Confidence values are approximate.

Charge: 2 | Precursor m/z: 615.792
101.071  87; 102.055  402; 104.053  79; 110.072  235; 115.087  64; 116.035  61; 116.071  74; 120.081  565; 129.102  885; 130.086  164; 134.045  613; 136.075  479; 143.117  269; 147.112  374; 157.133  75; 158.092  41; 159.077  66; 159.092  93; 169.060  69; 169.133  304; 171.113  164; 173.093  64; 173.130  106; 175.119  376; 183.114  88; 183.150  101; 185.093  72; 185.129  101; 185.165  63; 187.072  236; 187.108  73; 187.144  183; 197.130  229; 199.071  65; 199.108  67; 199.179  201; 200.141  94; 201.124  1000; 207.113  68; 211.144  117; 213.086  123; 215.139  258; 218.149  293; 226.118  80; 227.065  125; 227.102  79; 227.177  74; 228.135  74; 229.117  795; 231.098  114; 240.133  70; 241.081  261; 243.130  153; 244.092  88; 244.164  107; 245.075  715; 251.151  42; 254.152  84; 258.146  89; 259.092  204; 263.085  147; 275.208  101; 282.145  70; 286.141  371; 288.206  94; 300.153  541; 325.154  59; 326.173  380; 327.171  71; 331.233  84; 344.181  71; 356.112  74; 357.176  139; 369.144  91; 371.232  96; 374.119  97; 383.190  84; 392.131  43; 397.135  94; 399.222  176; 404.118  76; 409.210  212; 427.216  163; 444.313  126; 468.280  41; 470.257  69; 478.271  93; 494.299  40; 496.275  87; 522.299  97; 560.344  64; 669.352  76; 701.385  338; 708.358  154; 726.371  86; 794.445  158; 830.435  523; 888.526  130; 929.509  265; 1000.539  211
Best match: EGLPVETIEED (prob. 99%)
Mods: none | Molecular formula: C52H83N11O23 | Explained intensity: 19% | Bond coverage: 7 of 10 | From protein: Rhodanese-like domain-containing protein 14, chloroplastic (At4g27700, Q94A65) | Protein's organism: Arabidopsis thaliana | Stretches of unproven order: E1-G2, P4-V5, E6-T7
Fragment annotation: 102.055 a1, 116.035 y1-H2O, 134.045 y1, 159.077 a2, 169.060 b2-H2O, 187.072 b2, 245.075 y2-H2O, 263.085 y2, 282.145 b3-H2O, 300.153 b3, 374.119 y3-H2O, 392.131 y3, 468.280 a5, 478.271 b5-H2O, 496.275 b5, 708.358 b7-H2O, 726.371 b7

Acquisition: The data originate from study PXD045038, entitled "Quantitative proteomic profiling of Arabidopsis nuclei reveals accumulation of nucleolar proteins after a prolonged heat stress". Organism of origin: Arabidopsis thaliana. The study asks how heat stress changes the nuclear proteome of Arabidopsis seedlings. Nuclei were isolated from 15-day-old Col-0 seedlings at 22 °C, after 37 °C for 4 h or 24 h, and after 24 h recovery at 22 °C, with three biological replicates each, and analysed by label-free quantification. Sample conditions: strain: Col-0; material: seedling nuclei; time: 15-day-old seedlings; medium: MS medium with 1% sucrose; extract: nuclear protein extract. The protease used was trypsin. Instrument | Q Exactive Plus.